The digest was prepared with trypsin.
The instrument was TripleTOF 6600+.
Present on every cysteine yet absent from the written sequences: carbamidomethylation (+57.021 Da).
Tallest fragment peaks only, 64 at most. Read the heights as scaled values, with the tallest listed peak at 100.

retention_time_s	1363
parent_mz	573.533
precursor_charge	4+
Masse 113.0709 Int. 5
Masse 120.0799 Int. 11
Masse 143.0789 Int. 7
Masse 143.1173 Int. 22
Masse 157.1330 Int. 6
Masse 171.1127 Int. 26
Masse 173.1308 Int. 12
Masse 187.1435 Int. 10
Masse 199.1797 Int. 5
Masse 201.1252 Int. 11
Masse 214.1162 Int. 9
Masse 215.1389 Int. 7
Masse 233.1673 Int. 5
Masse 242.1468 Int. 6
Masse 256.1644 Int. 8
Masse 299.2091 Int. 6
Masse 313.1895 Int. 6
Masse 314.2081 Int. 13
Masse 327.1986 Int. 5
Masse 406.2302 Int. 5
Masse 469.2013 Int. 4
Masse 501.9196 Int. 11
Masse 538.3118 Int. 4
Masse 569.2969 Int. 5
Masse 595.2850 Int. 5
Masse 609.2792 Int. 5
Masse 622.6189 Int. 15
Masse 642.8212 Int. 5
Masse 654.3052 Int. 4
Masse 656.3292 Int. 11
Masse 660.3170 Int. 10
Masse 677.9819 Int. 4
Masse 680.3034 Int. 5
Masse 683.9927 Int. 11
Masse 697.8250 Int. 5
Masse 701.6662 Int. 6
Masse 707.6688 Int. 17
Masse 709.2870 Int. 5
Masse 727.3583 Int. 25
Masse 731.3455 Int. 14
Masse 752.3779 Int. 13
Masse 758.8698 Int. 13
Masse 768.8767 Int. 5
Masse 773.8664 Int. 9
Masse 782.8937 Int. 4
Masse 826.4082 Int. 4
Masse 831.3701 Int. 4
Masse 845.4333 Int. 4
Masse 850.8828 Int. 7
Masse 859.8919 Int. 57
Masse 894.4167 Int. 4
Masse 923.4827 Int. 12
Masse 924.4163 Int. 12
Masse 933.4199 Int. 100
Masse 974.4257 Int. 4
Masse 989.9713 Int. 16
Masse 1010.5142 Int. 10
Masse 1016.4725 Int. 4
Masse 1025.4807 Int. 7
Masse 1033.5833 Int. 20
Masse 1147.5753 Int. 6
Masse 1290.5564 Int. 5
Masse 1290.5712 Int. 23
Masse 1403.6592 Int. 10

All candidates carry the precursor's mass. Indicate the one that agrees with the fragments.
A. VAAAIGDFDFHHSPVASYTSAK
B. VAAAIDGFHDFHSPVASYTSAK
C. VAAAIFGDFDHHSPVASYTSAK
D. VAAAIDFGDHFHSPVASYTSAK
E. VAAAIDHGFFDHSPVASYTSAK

C, peptide VAAAIFGDFDHHSPVASYTSAK.

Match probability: 99%
Matched peaks: 120.0799 imm. F, 143.1173 a2, 171.1127 b2, 201.1252 y2-NH3, 242.1468 b3, 256.1644 internal-AAI, 313.1895 b4, 406.2302 y4, 569.2969 y5, 622.6189 y17³⁺, 642.8212 y12²⁺, 656.3292 y6, 660.3170 y18³⁺, 683.9927 y19³⁺, 707.6688 y20³⁺, 727.3583 y7, 731.3455 y21³⁺, 773.8664 y14²⁺, 782.8937 b15²⁺, 831.3701 y15²⁺, 850.8828 y16-H2O²⁺, 859.8919 y16²⁺, 923.4827 y9, 924.4163 y17-H2O²⁺, 933.4199 y17²⁺, 989.9713 y18²⁺, 1010.5142 y10, 1016.4725 y19-H2O²⁺, 1025.4807 y19²⁺, 1147.5753 y11